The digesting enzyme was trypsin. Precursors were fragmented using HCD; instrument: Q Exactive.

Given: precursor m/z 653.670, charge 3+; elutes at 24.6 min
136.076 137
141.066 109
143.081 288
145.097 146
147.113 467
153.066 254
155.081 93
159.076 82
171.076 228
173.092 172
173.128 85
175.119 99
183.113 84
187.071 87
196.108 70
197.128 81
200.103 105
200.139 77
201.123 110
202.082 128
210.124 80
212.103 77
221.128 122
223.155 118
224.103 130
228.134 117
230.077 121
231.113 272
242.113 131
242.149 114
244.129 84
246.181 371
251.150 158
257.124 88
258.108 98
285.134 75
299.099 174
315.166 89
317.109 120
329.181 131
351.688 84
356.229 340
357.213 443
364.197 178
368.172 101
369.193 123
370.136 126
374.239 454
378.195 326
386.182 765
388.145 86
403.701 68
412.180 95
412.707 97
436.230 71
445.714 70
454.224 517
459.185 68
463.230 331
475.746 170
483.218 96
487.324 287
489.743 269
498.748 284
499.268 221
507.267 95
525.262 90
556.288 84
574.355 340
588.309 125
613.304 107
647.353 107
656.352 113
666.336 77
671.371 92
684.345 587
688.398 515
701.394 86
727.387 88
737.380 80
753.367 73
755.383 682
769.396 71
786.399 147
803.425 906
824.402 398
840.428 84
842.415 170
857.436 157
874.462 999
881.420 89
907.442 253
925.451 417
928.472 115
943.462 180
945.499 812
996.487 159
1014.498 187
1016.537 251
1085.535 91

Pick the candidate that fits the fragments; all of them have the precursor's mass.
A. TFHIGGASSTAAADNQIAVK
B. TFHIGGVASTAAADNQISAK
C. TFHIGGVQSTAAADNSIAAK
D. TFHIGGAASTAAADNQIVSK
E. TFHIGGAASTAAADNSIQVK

E, sequence TFHIGGAASTAAADNSIQVK. Tally of matched b and y ions: 7 for A, 5 for B, 7 for C, 18 for D and 21 for E.

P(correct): 99%
Peak assignments:
* 141.066 = internal-AS-H2O
* 143.081 = internal-AA
* 145.097 = internal-TA-CO
* 147.113 = y1
* 155.081 = internal-TA-H2O
* 159.076 = internal-AS
* 173.092 = internal-TA
* 173.128 = internal-SI-CO
* 183.113 = internal-SI-H2O
* 187.071 = internal-AD
* 200.103 = internal-GAA
* 200.139 = internal-QV-CO
* 201.123 = internal-SI
* 202.082 = internal-NS
* 221.128 = a2
* 223.155 = internal-HI-CO
* 228.134 = internal-QV
* 230.077 = internal-DN
* 231.113 = b2-H2O
* 242.149 = internal-IQ
* 244.129 = internal-TAA
* 246.181 = y2
* 251.150 = internal-HI
* 257.124 = internal-GGAA
* 258.108 = internal-AAD
* 285.134 = internal-FH
* 299.099 = internal-DNS-H2O
* 315.166 = internal-NSI
* 317.109 = internal-DNS
* 329.181 = internal-SIQ
* 356.229 = y3-H2O
* 357.213 = y3-NH3
* 368.172 = b3-H2O
* 369.193 = b8-H2O(2+)
* 374.239 = y3
* 378.195 = b8(2+)
* 386.182 = b3
* 388.145 = internal-ADNS
* 412.707 = b9-H2O(2+)
* 463.230 = b10-H2O(2+)
* 487.324 = y4
* 498.748 = b11-H2O(2+)
* 499.268 = b4
* 556.288 = b5
* 574.355 = y5
* 613.304 = b6
* 656.352 = a7
* 666.336 = b7-H2O
* 671.371 = y6-NH3
* 684.345 = b7
* 688.398 = y6
* 727.387 = a8
* 737.380 = b8-H2O
* 755.383 = b8
* 786.399 = y7-NH3
* 803.425 = y7
* 824.402 = b9-H2O
* 842.415 = b9
* 857.436 = y8-NH3
* 874.462 = y8
* 925.451 = b10-H2O
* 928.472 = y9-NH3
* 943.462 = b10
* 945.499 = y9
* 996.487 = b11-H2O
* 1014.498 = b11
* 1016.537 = y10
* 1085.535 = b12